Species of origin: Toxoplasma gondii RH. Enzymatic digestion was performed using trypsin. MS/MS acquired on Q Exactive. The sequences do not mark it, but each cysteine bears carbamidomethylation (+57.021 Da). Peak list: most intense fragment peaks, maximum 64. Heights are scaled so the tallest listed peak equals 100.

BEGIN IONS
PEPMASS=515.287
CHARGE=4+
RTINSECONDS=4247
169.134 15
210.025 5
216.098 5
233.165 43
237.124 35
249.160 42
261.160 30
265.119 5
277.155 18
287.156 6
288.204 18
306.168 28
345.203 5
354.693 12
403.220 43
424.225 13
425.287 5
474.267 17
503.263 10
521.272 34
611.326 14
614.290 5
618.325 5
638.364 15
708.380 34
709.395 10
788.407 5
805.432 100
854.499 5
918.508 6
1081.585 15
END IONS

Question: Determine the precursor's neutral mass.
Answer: 2057.119 Da, obtained as 4 × (m/z − 1.00728).

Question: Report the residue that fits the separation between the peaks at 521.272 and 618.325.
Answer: The distance between the peaks is 97.053, which fits the residue mass of proline (P), 97.053.

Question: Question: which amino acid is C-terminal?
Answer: R, arginine.

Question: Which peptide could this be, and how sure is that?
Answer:
  TYKQPVFIYIPPHGELR (prob. 99%)

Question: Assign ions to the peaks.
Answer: 233.165 int(FI-CO) | 237.124 a2 | 249.160 int(IY-CO) | 261.160 int(FI) | 265.119 b2 | 277.155 int(IY) | 288.204 y2 | 306.168 y5(2+) | 354.693 y6(2+) | 403.220 y7(2+) | 424.225 b7-NH3(2+) | 474.267 y4 | 503.263 b4-H2O | 521.272 b4 | 611.326 y5 | 618.325 b5 | 708.380 y6 | 788.407 y7-NH3 | 805.432 y7 | 918.508 y8 | 1081.585 y9

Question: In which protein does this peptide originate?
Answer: Acetyl-CoA carboxylase ACC1 (TGVEG_221320, B9QH60), residues 2368 to 2384; it is shared, with other genes numbering 1.